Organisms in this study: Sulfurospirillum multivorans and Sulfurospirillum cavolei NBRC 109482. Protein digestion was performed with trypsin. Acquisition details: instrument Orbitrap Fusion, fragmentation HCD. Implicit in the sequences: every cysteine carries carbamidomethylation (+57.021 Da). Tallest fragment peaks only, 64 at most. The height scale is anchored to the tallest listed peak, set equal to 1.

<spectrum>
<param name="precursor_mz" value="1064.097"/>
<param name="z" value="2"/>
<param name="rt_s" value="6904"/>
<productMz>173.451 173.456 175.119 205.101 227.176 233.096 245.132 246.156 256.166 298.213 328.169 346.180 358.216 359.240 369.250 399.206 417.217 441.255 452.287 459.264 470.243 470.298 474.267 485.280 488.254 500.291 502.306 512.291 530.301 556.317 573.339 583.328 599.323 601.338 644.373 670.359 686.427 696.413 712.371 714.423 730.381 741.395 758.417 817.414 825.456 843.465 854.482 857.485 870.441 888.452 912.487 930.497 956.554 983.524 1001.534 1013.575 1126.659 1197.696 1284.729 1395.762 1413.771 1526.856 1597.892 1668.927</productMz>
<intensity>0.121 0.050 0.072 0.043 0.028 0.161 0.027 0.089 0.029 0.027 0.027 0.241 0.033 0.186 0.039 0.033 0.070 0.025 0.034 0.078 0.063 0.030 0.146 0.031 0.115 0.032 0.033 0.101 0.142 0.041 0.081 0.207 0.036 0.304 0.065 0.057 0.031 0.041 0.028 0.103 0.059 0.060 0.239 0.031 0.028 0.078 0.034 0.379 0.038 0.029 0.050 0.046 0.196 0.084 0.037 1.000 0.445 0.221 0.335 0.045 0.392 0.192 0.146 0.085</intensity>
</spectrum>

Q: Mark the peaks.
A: 175.119 -> y1+, 246.156 -> y2+, 359.240 -> y3+, 474.267 -> y4+, 573.339 -> y5+, 644.373 -> y6+, 758.417 -> y7+, 857.485 -> y8+, 956.554 -> y9+, 1013.575 -> y10+, 1126.659 -> y11+, 1197.696 -> y12+, 1284.729 -> y13+, 1413.771 -> y14+, 1526.856 -> y15+, 1597.892 -> y16+, 1668.927 -> y17+, 233.096 -> b2+, 346.180 -> b3+, 459.264 -> b4+, 530.301 -> b5+, 601.338 -> b6+, 714.423 -> b7+, 843.465 -> b8+, 930.497 -> b9+, 1001.534 -> b10+, 741.395 -> y7-NH3+, 1395.762 -> y14-H2O+, 328.169 -> b3-H2O+, 441.255 -> b4-H2O+, 512.291 -> b5-H2O+, 583.328 -> b6-H2O+, 696.413 -> b7-H2O+, 825.456 -> b8-H2O+, 912.487 -> b9-H2O+, 983.524 -> b10-H2O+, 205.101 -> a2+, 502.306 -> a5+, 686.427 -> a7+, 227.176 -> int(LL), 245.132 -> int(ML), 256.166 -> int(LAA), 298.213 -> int(LLA), 358.216 -> int(MLL), 369.250 -> int(LLAA)

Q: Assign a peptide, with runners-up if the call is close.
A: TMLLAAIESALGVVNAVDIAR (99%)